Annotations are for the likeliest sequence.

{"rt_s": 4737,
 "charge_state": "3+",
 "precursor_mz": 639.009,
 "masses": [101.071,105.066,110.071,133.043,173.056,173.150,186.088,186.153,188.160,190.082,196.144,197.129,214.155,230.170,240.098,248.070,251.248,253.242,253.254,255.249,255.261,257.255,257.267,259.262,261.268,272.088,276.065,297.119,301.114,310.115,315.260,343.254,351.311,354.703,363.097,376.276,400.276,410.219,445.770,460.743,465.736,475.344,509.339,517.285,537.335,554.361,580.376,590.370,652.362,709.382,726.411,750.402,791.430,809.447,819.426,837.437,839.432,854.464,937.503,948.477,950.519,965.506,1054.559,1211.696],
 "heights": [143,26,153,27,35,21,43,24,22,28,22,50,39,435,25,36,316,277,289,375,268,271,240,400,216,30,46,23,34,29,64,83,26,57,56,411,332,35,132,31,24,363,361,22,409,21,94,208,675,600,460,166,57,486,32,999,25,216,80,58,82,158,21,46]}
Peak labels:
- y(1) +K(+229.16), 376.276
- y(2) +V, 475.344
- y(3) +D, 590.370
- y(4) +C(+57.02), 750.402
- y(6) +IS, 950.519
- b(1) +(+229.16)-L, 343.254
- b(2) +G, 400.276
- b(3) +H, 537.335
- b(4) +D, 652.362
- b(5) +G, 709.382
- b(6) +Q, 837.437
- b(7) +Q, 965.506
- b(6)-18, 819.426
- b(6)-18^2, 410.219
- b(7)-17, 948.477
- a(1), 315.260
- a(3), 509.339
- a(6), 809.447
- a(7), 937.503
- internal DG, 173.056
- internal GQ, 186.088
- internal SC(+57.02), 248.070
- internal C(+57.02)D, 276.065
- internal DGQ, 301.114
- internal GHD, 310.115
- internal SC(+57.02)D, 363.097
- imm(Q), 101.071
- imm(H), 110.071
- imm(C(cam)), 133.043
- cleaved tag, 230.170
Best hit: (+229.16)-LGHDGQQISC(+57.02)DVK(+229.16) - firm
Modifications: a TMT 6/10/11-plex tag on the N-terminus, carbamidomethylation on C10 and a TMT 6/10/11-plex tag on K13
Formula: C75[13C]8H137N21[15N]2O26S
Explained intensity: 61%
Backbone bonds with an ion: 11 of 12
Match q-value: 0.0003
From protein: Obscurin-RhoGEF (MGAL_10B050380, A0A8B6D3Z8)

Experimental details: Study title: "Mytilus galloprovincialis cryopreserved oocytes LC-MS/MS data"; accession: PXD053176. Biological source: Mytilus galloprovincialis. Sample conditions: material: oocytes; multiplexed conditions: seawater control, DMSO 1.5 M, ethylene glycol 1.5 M, each cryoprotectant with flash freezing or monitored slow freezing; fraction: 4. The sample was digested using trypsin. Acquired on LTQ Orbitrap Elite.